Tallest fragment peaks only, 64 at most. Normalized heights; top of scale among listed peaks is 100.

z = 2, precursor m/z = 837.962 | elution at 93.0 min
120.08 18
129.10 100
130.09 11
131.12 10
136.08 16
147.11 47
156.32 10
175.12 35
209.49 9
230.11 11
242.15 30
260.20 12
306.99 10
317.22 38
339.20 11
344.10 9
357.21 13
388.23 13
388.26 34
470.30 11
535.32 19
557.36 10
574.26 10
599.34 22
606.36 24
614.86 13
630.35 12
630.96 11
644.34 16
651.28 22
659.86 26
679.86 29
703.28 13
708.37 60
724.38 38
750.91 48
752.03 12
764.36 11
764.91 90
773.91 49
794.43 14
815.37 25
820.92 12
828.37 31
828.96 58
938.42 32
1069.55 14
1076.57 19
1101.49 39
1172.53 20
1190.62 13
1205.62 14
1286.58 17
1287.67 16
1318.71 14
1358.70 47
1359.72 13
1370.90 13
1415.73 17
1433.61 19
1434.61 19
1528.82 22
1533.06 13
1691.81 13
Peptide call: KVEIEGRQEAFAGLK [0.99]
From protein: Karst, isoform E (kst, A8JNJ6)
Precursor neutral mass: 1673.909 Da
Residues whose order the peaks leave open: G6-E9
Fragment matches: 147.11 y1; 260.20 y2; 317.22 y3; 388.26 y4; 535.32 y5; 606.36 y6; 1205.62 y11; 1318.71 y12; 659.86 y12++; 724.38 y13++; 773.91 y14++; 357.21 b3; 470.30 b4; 599.34 b5; 1069.55 b9; 1287.67 b11; 644.34 b11++; 1358.70 b12; 679.86 b12++; 1415.73 b13; 708.37 b13++; 1528.82 b14; 764.91 b14++; 129.10 y1-H2O; 130.09 y1-NH3; 339.20 b3-H2O; 828.96 precursor-H2O++; 242.15 int AGL; 120.08 imm(F)

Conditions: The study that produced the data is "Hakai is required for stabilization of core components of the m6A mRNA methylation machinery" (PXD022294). Derived from Drosophila melanogaster. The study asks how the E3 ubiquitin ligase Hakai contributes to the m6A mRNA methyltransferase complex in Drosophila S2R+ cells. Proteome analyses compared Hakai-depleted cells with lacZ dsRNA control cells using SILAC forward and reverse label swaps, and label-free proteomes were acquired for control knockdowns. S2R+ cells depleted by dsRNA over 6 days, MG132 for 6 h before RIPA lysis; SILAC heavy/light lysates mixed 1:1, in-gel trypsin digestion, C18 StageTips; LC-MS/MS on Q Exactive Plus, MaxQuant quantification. The sample: strain: S2R+; material: cells; genotype: control knockdown (lacZ dsRNA). Digestion: trypsin. The spectra come from Q Exactive Plus, and fragmentation was by HCD.